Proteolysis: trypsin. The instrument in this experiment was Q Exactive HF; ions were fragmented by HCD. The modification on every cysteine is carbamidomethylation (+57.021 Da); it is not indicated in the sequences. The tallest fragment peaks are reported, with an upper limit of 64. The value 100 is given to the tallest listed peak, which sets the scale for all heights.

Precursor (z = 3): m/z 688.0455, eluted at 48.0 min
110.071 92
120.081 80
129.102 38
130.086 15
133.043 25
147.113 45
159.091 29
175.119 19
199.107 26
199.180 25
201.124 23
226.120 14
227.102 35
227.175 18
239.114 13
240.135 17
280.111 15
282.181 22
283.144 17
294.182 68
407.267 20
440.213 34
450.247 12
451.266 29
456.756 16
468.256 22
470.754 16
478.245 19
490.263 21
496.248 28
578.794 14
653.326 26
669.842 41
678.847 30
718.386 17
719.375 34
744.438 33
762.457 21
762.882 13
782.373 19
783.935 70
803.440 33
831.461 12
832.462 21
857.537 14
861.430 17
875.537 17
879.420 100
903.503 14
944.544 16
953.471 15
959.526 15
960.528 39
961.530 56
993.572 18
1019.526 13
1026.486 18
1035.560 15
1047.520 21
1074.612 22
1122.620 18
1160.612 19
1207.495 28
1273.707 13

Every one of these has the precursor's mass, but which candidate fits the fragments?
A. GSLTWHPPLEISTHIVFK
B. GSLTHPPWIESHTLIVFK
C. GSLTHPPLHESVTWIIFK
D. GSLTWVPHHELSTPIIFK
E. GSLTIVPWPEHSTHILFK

C

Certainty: 0.99
Fragment ions: y(1) at 147.113, y(2) at 294.182, y(3) at 407.267, y(8) at 993.572, y(9) at 1122.620, y(13)(2+) at 783.935, y(16)(2+) at 959.526, b(5) at 496.248, b(8) at 803.440, b(9)(2+) at 470.754, b(11)(2+) at 578.794, b(13)(2+) at 678.847, y(1)-H2O at 129.102, y(1)-NH3 at 130.086, b(3)-H2O at 240.135, b(5)-H2O at 478.245, b(13)-H2O(2+) at 669.842, b(14)-H2O(2+) at 762.882, a(5) at 468.256, Imm-H at 110.071, Imm-F at 120.081, Imm-W at 159.091